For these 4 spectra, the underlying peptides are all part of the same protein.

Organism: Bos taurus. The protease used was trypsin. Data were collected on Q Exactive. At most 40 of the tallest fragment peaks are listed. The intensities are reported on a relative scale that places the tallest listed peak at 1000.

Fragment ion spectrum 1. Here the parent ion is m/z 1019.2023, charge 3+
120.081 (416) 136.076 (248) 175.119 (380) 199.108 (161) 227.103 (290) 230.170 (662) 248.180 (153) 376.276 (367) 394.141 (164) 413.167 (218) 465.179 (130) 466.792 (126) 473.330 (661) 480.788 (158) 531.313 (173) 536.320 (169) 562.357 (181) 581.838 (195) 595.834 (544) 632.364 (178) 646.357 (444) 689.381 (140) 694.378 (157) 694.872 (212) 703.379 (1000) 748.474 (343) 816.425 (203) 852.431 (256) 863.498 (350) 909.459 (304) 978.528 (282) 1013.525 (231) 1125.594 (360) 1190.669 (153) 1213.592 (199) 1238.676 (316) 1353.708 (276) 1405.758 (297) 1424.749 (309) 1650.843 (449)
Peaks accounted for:
mz,ion
175.119,y1 +R
536.320,y4 +TFI
748.474,y6 +VI
863.498,y7 +D
978.528,y8 +D
1125.594,y9 +F
1238.676,y10 +L
1353.708,y11 +D
1424.749,y12 +A
1650.843,y14 +PE
480.788,b5^2
531.313,b6^2 +T
1190.669,b7 +E
595.834,b7^2
646.357,b8^2 +T
1405.758,b9 +N
703.379,b9^2
816.425,b11^2 +PE
909.459,b13^2 +AD
694.378,b9-H2O^2
694.872,b9-NH3^2
1013.525,precursor-NH3^3
199.108,internal-PE-CO
227.103,internal-PE
413.167,internal-PEAD
120.081,imm F
230.170,tag ion
Peptide: (tmt)-K(tmt)GMGQTETNPEADLFDDVITFIR 99%

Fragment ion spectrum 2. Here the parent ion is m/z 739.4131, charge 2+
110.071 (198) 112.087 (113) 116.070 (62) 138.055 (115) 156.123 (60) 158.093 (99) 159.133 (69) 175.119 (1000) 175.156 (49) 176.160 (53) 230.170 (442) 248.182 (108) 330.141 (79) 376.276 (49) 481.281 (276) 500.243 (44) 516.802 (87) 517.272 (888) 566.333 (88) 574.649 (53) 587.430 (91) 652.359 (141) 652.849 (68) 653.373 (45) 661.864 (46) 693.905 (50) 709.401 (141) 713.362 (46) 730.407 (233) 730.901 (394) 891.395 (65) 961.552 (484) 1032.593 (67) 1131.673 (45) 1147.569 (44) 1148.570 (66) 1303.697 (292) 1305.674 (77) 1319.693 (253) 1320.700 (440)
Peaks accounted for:
mz,ion
175.119,y1 +R
517.272,y5
891.395,y8 +C(cam)VD
587.430,b1 +(tmt)-K(tmt)
961.552,b4 +C(cam)VD
481.281,b4^2
1032.593,b5 +A
516.802,b5^2
1131.673,b6 +V
566.333,b6^2
1303.697,b8 +GD
652.359,b8^2
158.093,y1-NH3
330.141,y3-NH3
500.243,y5-NH3
713.362,y7-H2O
730.407,precursor-H2O^2
730.901,precursor-NH3^2
112.087,imm R-NH3
230.170,tag ion
Peptide: (tmt)-K(tmt)C(cam)VDAVGDR 90%

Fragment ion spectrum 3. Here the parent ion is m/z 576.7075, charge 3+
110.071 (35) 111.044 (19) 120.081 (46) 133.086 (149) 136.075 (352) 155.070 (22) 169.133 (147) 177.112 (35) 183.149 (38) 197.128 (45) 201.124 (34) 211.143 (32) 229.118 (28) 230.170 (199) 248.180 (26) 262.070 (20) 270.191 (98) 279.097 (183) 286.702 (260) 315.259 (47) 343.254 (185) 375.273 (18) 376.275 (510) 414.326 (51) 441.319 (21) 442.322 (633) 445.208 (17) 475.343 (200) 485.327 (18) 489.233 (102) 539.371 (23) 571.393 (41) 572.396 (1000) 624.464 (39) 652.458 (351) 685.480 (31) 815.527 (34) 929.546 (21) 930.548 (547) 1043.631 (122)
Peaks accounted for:
mz,ion
376.275,y1 +K(tmt)
475.343,y2 +V
572.396,y3 +P
286.702,y3^2
685.480,y4 +I
343.254,b1 +(tmt)-L
442.322,b2 +V
539.371,b3 +P
652.458,b4 +I
815.527,b5 +Y
930.548,b6 +D
1043.631,b7 +L
315.259,a1
414.326,a2
624.464,a4
169.133,internal-VP-CO
183.149,internal-PI-CO
197.128,internal-VP
201.124,internal-DL-CO
211.143,internal-PI
229.118,internal-DL
279.097,internal-YD
489.233,internal-PIYD
136.075,imm Y
230.170,tag ion
Peptide: (tmt)-LVPIYDLIPVK(tmt) 99%

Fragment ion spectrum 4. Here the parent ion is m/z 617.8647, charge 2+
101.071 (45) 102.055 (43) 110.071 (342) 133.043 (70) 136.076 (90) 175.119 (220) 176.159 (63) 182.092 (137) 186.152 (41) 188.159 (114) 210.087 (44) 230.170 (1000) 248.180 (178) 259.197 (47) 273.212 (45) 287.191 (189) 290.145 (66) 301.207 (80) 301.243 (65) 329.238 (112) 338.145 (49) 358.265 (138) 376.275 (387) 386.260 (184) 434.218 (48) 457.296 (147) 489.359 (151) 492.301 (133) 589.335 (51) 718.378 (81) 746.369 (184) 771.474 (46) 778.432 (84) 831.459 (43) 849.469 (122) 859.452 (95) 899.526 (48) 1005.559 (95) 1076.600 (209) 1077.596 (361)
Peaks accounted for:
mz,ion
376.275,y1 +K(tmt)
489.359,y2 +I
778.432,y4 +C(cam)E
849.469,y5 +A
287.191,b1 +(tmt)-G
386.260,b2 +V
457.296,b3 +A
746.369,b5 +C(cam)E
859.452,b6 +I
831.459,y5-H2O
259.197,a1
358.265,a2
718.378,a5
102.055,imm E
133.043,imm C(cam)
230.170,tag ion
Peptide: (tmt)-GVAC(cam)EIK(tmt) 98%

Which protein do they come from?
Complement component C9 (C9, Q3MHN2).

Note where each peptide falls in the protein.
KCVDAVGDR (75-83), KGMGQTETNPEADLFDDVITFIR (412-434), LVPIYDLIPVK (478-488), GVACEIK (541-547).

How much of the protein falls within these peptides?
9% of the protein: 50 of 548 residues.